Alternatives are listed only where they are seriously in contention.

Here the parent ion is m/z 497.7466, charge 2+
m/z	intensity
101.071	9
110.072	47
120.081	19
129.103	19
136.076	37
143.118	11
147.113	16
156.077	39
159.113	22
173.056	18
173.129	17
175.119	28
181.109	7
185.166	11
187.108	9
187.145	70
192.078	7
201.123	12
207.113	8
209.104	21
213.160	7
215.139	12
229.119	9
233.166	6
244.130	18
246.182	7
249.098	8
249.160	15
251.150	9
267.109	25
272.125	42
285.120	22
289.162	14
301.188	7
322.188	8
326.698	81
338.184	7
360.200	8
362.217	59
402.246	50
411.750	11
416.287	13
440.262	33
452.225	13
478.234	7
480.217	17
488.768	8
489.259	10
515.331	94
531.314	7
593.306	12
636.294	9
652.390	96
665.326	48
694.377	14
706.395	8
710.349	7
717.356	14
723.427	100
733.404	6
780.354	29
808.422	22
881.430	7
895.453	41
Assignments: y1+ +R = 175.119, y2+ +Y = 338.184, y5+ +PTE = 665.326, y6+ +D = 780.354, b2+ +TI = 215.139, a2+ = 187.145, immonium Y = 136.076
Peptide: TIDPTEYR (tentative, 55%)
Neutral mass: 993.479 Da

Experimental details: Enzymatic digestion was performed using trypsin. Note that fragmentation was by HCD.